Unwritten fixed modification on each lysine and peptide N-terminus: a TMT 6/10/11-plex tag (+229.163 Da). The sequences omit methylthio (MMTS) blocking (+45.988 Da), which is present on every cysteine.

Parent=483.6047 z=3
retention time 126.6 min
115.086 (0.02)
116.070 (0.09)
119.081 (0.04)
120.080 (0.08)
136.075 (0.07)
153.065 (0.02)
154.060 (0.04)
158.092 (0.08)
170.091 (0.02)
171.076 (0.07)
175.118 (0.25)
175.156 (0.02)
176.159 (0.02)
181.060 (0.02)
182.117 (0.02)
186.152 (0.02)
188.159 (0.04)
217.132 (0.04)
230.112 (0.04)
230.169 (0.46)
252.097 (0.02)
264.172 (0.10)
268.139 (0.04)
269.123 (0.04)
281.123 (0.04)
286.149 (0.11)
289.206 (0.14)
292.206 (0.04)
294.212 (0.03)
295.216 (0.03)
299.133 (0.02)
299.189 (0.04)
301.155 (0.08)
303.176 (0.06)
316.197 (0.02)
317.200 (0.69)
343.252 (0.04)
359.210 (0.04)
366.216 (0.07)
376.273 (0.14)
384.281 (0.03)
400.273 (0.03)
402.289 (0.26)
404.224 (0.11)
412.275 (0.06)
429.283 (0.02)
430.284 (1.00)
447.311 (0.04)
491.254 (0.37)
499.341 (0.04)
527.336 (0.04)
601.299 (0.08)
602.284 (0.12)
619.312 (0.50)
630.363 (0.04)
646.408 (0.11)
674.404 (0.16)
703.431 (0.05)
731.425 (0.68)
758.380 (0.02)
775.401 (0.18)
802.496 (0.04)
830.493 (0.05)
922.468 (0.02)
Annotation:
y1 +R 175.118
y2 +Q 303.176
y3 +T 404.224
y4 +S 491.254
y5 +Q 619.312
y7 +GV 775.401
y8 +F 922.468
b1 +S 317.200
b2 +L 430.284
b3 +P 527.336
b4 +F 674.404
b5 +G 731.425
b6 +V 830.493
y1-NH3 158.092
y2-NH3 286.149
y5-H2O 601.299
y5-NH3 602.284
y5-H2O(2+) 301.155
y7-NH3 758.380
b2-H2O 412.275
a1 289.206
a2 402.289
a3 499.341
a4 646.408
a5 703.431
a6 802.496
internal TQ 230.112
imm(F) 120.080
tag ion 230.169
Possible sequences:
1. SLPFGVQSTQR (confidence 99%)
Mods: only the fixed ones
Elemental formula: C61[13C]4H106N17[15N]O19
Calculated mass: 1447.7986 Da
Mass error: -4.4 ppm
Backbone bonds with an ion: 10 of 10
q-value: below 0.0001
Residues whose order the peaks leave open: none

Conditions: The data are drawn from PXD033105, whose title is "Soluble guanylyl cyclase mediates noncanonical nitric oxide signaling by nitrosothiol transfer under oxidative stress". Species in the dataset: Mus musculus and Rattus norvegicus. Cleavage enzyme: trypsin. Instrument for these spectra: Q Exactive HF.